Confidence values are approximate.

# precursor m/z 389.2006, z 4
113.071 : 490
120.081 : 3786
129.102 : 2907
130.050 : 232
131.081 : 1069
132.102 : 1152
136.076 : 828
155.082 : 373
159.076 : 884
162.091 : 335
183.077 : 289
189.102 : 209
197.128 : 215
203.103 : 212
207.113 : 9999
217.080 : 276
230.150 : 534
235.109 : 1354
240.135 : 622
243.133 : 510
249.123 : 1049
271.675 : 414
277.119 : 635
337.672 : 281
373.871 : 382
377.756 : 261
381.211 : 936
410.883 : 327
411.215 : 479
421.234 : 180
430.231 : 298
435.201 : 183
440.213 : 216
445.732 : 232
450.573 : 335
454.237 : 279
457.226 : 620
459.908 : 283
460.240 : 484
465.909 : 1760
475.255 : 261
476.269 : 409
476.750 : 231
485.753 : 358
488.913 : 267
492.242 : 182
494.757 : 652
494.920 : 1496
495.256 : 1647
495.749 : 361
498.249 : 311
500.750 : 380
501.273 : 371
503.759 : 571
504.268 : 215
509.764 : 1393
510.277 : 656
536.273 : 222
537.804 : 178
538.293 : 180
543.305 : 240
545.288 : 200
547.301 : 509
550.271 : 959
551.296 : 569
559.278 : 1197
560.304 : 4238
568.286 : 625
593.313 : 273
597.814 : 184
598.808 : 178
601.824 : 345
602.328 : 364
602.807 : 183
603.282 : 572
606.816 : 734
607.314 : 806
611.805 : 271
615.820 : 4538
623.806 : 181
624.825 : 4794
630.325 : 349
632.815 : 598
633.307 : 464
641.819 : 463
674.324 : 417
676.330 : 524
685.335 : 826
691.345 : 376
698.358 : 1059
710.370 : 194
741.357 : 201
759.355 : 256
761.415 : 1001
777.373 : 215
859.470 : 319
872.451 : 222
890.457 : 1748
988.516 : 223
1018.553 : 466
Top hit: ASFETKESRKEEL, 99%
Mods: none
Chemical formula: C66H108N18O25
Monoisotopic mass: 1552.7733 Da
Matched intensity: 42%
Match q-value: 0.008
Measured neutral mass: 1552.773 Da
Matched peaks: y1+ at 132.102; y6+ at 761.415; y6++ at 381.211; y7+ at 890.457; y7++ at 445.732; y8+ at 1018.553; y9++ at 560.304; y9+++ at 373.871; y10++ at 624.825; y11++ at 698.358; y11+++ at 465.909; y12+++ at 494.920; b2+ at 159.076; y2-H2O+ at 243.133; y7-H2O+ at 872.451; y9-H2O++ at 551.296; y10-H2O++ at 615.820; a2+ at 131.081; immonium F at 120.081; y12+++ isotope at 495.256

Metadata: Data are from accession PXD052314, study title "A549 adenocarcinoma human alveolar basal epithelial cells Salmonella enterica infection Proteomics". Organisms in this study: Escherichia coli and Homo sapiens. Sample conditions: strain: A549; material: cells. Data were acquired on peptides that had not been treated with a protease. The instrument in this experiment was Orbitrap Exploris 480; ions were fragmented by HCD.